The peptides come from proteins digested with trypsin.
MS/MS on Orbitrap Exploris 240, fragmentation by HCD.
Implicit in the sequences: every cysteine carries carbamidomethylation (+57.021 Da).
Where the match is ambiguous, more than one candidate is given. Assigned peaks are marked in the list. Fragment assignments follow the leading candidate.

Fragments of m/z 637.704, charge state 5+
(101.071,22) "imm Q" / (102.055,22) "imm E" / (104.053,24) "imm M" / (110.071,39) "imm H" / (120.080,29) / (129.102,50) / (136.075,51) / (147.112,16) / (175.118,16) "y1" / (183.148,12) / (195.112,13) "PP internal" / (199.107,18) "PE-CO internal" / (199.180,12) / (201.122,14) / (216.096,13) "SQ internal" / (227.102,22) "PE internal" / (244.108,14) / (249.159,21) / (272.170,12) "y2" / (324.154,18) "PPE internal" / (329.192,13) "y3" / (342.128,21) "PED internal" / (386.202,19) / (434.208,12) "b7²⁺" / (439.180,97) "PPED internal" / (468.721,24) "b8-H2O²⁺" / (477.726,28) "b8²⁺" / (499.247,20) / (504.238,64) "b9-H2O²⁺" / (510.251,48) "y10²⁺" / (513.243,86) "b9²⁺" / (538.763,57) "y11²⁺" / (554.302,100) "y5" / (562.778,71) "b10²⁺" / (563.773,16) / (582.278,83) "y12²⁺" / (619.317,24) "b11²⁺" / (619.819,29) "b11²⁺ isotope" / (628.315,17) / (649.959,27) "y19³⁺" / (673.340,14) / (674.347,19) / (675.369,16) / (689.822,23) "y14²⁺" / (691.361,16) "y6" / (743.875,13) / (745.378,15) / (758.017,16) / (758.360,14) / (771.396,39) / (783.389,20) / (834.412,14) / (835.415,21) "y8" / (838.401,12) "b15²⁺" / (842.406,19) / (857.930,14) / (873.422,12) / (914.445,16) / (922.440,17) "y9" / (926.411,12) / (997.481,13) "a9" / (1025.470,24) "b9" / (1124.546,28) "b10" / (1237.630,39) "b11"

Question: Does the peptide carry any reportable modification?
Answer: No, nothing to report.

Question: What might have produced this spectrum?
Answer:
  AHREMLESAVLPPEDMSQSGPSGSHPQGPR, 99%